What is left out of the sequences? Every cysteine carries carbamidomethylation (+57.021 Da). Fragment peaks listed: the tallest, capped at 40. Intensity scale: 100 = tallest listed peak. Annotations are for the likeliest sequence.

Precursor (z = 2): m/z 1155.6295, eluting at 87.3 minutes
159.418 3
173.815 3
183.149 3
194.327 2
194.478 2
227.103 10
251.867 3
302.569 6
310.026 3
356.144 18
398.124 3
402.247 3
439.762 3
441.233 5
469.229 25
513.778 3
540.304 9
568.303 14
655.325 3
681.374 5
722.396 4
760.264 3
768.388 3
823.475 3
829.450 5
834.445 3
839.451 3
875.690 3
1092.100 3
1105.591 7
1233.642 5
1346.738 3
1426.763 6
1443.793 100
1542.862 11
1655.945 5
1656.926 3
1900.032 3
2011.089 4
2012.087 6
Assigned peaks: int(PE) = 227.10 | int(PEE) = 356.14 | y3 = 402.25 | int(PEEL) = 469.23 | y12++ = 722.40 | b6 = 768.39 | y7 = 829.45 | y9 = 1105.59 | y10 = 1233.64 | y11 = 1346.74 | y12-NH3 = 1426.76 | y12 = 1443.79 | y13 = 1542.86 | y14 = 1655.95 | y17 = 2011.09 | y17 13C = 2012.09
Top candidate: LWPEELVPIQYIGQLELNR, 99%
PTMs: none
Chemical formula: C108H168N26O30
Calculated mass: 2309.2420 Da
Error: +1.1 ppm
Share of listed intensity explained: 70%
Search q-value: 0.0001
Source protein: Catalase (ASPBRDRAFT_35995, A0A1L9UYS1)
Species: Aspergillus brasiliensis
Measured neutral mass: 2309.244 Da
Order taken from the database: L1-W2, P3-E5, Y11-I12, G13-E16, L17-R19

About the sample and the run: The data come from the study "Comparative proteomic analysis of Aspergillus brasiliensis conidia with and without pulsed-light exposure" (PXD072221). The specimen is from Aspergillus brasiliensis CBS 101740. The sample: strain: CBS 101740; material: conidia; treatment: pulsed light; dose: 1.24 J/cm2. For digestion, trypsin was used. The data come from Q Exactive HF.